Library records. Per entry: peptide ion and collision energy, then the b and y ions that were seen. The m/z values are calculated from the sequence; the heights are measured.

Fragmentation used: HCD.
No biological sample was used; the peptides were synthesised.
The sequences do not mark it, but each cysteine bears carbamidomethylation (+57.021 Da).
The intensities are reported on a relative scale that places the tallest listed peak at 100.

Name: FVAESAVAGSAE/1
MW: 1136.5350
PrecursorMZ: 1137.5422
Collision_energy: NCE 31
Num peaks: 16
148.060 5 y1
219.098 6 y2
247.144 30 b2
318.181 45 b3
363.151 9 y4
434.188 18 y5
447.224 37 b4
533.257 22 y6
534.256 19 b5
604.294 5 y7
605.293 100 b6
704.361 38 b7
775.398 17 b8
820.368 4 y9
832.420 8 b9
919.452 5 b10

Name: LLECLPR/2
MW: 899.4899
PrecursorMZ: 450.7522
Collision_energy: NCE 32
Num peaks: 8
175.119 30 y1
227.175 22 b2
272.172 17 y2
356.218 2 b3
385.256 7 y3
545.286 35 y4
674.329 100 y5
787.413 29 y6

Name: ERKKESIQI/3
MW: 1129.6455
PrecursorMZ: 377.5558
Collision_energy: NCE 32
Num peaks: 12
132.102 100 y1
271.674 7 b4²⁺
286.151 13 b2
336.195 18 b5²⁺
379.711 38 b6²⁺
414.246 27 b3
423.258 7 y7²⁺
436.253 82 b7²⁺
500.283 42 b8²⁺
542.341 22 b4
671.383 31 b5
758.416 18 b6

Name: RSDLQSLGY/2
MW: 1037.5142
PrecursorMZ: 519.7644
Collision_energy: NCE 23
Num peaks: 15
182.081 46 y1
239.103 83 y2
300.659 2 b5²⁺
344.175 7 b6²⁺
352.187 8 y3
359.167 1 b3
400.717 6 b7²⁺
429.227 20 b8²⁺
439.219 8 y4
472.251 4 b4
567.277 2 y5
600.310 24 b5
687.342 39 b6
800.426 100 b7
857.448 61 b8

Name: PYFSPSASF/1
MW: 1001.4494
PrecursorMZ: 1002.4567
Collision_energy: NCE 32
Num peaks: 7
166.086 10 y1
253.118 18 y2
261.123 100 b2
408.192 46 b3
495.224 38 b4
508.240 98 y5
595.272 19 y6

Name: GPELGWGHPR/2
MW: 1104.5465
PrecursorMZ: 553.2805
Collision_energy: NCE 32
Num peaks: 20
155.081 27 b2
175.119 5 y1
272.172 27 y2
284.124 54 b3
326.669 1 y5²⁺
355.180 3 y6²⁺
397.208 6 b4
409.231 6 y3
411.722 5 y7²⁺
454.230 3 b5
466.252 28 y4
476.243 2 y8²⁺
524.770 10 y9²⁺
640.309 2 b6
652.331 26 y5
697.330 1 b7
709.353 100 y6
822.437 38 y7
834.389 9 b8
951.480 20 y8

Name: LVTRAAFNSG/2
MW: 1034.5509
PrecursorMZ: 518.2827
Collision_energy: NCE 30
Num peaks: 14
163.071 80 y2
213.160 54 b2
277.114 14 y3
424.183 4 y4
437.251 10 b8²⁺
470.309 8 b4
480.767 13 b9²⁺
541.346 7 b5
612.383 60 b6
722.358 4 y7
759.451 98 b7
823.406 88 y8
873.494 100 b8
922.474 13 y9

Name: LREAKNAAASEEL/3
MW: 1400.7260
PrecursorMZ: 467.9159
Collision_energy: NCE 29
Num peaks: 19
132.102 100 y1
261.145 4 y2
270.192 4 b2
356.709 2 b6²⁺
392.227 6 b7²⁺
399.235 3 b3
427.746 15 b8²⁺
463.264 19 b9²⁺
470.272 13 b4
506.780 15 b10²⁺
571.302 43 b11²⁺
598.367 7 b5
635.823 49 b12²⁺
644.828 2 y12²⁺
712.410 4 b6
783.447 5 b7
854.484 8 b8
925.521 7 b9
1141.596 2 b11

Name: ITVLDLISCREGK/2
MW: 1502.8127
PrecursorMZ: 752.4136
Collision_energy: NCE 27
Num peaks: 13
147.113 33 y1
204.134 37 y2
215.139 40 b2
314.207 38 b3
542.318 37 b5
595.814 28 y10²⁺
645.348 13 y11²⁺
655.403 36 b6
736.341 100 y6
849.425 52 y7
962.509 35 y8
1077.536 58 y9
1190.620 14 y10

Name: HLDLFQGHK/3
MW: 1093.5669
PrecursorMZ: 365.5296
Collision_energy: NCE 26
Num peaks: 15
147.113 6 y1
235.130 1 y4²⁺
251.150 22 b2
284.172 14 y2
308.664 5 y5²⁺
341.193 31 y3
365.206 4 y6²⁺
366.177 74 b3
422.719 1 y7²⁺
469.252 27 y4
479.261 100 b4
616.320 11 y5
626.330 13 b5
729.404 1 y6
844.431 1 y7